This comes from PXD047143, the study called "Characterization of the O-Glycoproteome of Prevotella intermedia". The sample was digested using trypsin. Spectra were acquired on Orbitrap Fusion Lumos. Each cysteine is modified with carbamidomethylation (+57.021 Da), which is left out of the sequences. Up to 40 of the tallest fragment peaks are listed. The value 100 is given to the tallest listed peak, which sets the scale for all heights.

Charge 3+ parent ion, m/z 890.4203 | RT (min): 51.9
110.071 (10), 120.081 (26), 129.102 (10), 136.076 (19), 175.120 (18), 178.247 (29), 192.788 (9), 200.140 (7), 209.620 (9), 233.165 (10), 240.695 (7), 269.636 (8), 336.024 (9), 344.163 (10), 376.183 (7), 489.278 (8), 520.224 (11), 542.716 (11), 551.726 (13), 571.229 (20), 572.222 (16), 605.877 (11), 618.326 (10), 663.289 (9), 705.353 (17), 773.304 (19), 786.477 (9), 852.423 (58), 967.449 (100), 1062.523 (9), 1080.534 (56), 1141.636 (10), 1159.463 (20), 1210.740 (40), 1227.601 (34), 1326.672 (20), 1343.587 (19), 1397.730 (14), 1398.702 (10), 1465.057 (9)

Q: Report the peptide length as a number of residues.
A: The peptide has 24 residues.

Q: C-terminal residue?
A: Arginine, i.e. R.

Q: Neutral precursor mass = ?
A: Result 2668.239 Da; calc: (m/z − 1.00728) × 3.

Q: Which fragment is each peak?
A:
| m/z | ion |
|---|---|
| 110.071 | immonium H |
| 120.081 | immonium F |
| 175.120 | y1 |
| 489.278 | y4 |
| 542.716 | b10-H2O 2+ |
| 551.726 | b10 2+ |
| 571.229 | b11-H2O 2+ |
| 618.326 | y5 |
| 663.289 | b13-H2O 2+ |
| 705.353 | y6 |
| 773.304 | b7 |
| 852.423 | y7 |
| 967.449 | y8 |
| 1062.523 | y9-H2O |
| 1080.534 | y9 |
| 1159.463 | b11 |
| 1227.601 | y10 |
| 1326.672 | y11 |
| 1343.587 | b13 |

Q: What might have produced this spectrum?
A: CDHGFGVNNTGLAVFLDFSESINR, probability 0.99

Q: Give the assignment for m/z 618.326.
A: The ion at m/z 618.326 is y5, corresponding to the last 5 residues (ESINR), charge 1+.